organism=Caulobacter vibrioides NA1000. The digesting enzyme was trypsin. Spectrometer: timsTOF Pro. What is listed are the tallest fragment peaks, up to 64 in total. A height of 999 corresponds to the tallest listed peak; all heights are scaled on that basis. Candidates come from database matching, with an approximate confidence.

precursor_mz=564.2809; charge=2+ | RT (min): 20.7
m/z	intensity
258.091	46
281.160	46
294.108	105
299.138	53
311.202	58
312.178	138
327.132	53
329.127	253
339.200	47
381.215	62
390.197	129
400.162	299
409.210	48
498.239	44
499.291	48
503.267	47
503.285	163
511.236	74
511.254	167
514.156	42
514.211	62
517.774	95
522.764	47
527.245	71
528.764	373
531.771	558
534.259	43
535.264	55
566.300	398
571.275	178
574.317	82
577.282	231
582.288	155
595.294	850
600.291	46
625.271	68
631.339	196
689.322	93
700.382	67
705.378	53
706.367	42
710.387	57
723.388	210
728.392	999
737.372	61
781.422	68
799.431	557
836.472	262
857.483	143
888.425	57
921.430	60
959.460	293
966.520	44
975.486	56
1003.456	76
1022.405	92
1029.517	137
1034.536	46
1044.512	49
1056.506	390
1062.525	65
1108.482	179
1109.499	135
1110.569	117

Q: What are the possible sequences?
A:
* APC[+57.0215]APGAIGDAK (firm)

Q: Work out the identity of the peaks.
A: y4 (390.197), y5 (503.285), y6 (574.317), y7 (631.339), y8 (728.392), y9 (799.431), y10 (959.460), y11 (1056.506), y11++ (528.764), b3 (329.127), b4 (400.162), b7 (625.271), y8-H2O (710.387), y9-H2O (781.422), PGAI internal (339.200)

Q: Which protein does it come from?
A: Methylglutaconyl-CoA hydratase (CCNA_02251, A0A0H3CA75), residues 219 to 230.

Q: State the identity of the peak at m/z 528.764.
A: m/z 528.764 = y11++; the last 11 residues (PCAPGAIGDAK), charge 2+.